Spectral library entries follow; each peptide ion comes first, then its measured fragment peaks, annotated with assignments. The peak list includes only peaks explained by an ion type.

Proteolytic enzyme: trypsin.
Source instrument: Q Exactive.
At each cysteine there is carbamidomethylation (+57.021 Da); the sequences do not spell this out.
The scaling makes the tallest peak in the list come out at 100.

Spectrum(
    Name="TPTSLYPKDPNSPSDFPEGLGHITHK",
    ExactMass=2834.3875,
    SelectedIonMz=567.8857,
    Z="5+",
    mz=[199.108, 227.103, 300.119, 363.534, 385.219, 431.749, 482.262, 487.265, 500.273, 512.261, 535.790, 544.798, 550.785, 552.278, 607.802, 618.332, 635.346, 639.309, 642.319, 642.812, 651.320, 663.333, 675.842, 692.387, 719.357, 767.889, 800.877, 862.494, 991.531, 1088.589],
    intensity=[21, 11, 13, 21, 13, 13, 16, 12, 26, 18, 21, 100, 13, 14, 14, 20, 11, 16, 15, 17, 22, 22, 12, 16, 25, 18, 13, 22, 13, 19],
    ann=["b2", "internal PE", "internal PSD", "y10(3+)", "y3", "y8(2+)", "b5-H2O", "y9-H2O(2+)", "b5", "y14(3+)", "y10-H2O(2+)", "y10(2+)", "b10(2+)", "internal PKDPN", "b11(2+)", "y11(2+)", "a6", "internal PKDPNS", "b12-H2O(2+)", "b12-NH3(2+)", "b12(2+)", "b6", "y12(2+)", "y6", "y13(2+)", "y14(2+)", "b15(2+)", "y8", "y9", "y10"]
)
Reliability: high

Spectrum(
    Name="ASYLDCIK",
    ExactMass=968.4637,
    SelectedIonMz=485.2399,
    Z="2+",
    mz=[84.081, 86.097, 129.102, 131.082, 136.076, 147.113, 159.077, 223.108, 249.160, 251.103, 277.156, 304.129, 389.150, 406.205, 420.228, 535.256, 648.340, 811.407, 898.431],
    intensity=[10, 62, 13, 32, 100, 12, 29, 20, 13, 5, 4, 12, 9, 4, 9, 37, 49, 32, 13],
    ann=["immonium K-NH3", "immonium L/I", "y1-H2O", "a2", "immonium Y", "y1", "b2", "internal SY-CO", "internal YL-CO", "internal SY", "internal YL", "b3-H2O", "internal LDC", "y6(2+)", "y3", "y4", "y5", "y6", "y7"]
)
Reliability: high